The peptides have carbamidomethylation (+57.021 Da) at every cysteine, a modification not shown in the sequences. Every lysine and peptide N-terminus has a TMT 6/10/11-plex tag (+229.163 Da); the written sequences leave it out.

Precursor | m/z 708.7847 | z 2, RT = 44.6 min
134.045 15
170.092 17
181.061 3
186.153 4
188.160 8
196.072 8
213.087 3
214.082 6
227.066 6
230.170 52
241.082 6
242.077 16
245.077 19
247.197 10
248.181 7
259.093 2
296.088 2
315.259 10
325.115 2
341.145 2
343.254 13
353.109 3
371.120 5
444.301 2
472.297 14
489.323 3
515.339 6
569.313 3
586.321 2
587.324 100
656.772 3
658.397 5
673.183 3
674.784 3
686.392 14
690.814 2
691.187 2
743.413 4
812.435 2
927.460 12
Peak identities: 134.05: y1, 343.25: b1, 472.30: b2, 587.32: b3, 686.39: b4, 743.41: b5, 245.08: y2-H2O, 569.31: b3-H2O, 812.44: b6-H3PO4, 927.46: b7-H3PO4, 315.26: a1, 444.30: a2, 658.40: a4, 241.08: internal-EE-H2O, 259.09: internal-EE, 230.17: intact tag
Suggested sequence: IEDVGS[+79.9663]DEED [confident, 99%]
Monoisotopic mass: 1415.5544 Da; Error: +0.3 ppm; Intensity explained: 68%; Bond coverage: 6 of 9; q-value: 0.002; Precursor neutral mass: 1415.555 Da; Specificity: one end was not made by the enzyme; Residues whose order the peaks leave open: S6-E9

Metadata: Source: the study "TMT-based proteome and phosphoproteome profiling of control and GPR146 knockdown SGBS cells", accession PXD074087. Sample origin: Homo sapiens. Sample conditions: strain: SGBS; material: preadipocyte cells; extract: TiO2-enriched phosphopeptides; multiplexed conditions: control and GPR146 knockdown, 3 replicates each. The digestion used trypsin. The measurements used Orbitrap Fusion Lumos as the mass spectrometer and HCD for fragmentation.